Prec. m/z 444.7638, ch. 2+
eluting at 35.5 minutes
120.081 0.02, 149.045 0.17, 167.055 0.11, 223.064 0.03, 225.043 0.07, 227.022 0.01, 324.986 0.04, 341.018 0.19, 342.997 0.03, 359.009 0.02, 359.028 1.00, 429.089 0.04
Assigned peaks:
120.081 → imm(F)
Candidate peptides: {"FSILPSPK": 0.25, "something unlisted": 0.75}
Measured neutral mass: 887.513 Da

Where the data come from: The specimen is from Homo sapiens. Recorded for this sample: material: oocyte (single cell); time: germinal vesicle stage; treatment: none (immature). The proteins underwent trypsin digestion. The instrument was Q Exactive HF, and the fragmentation method was HCD.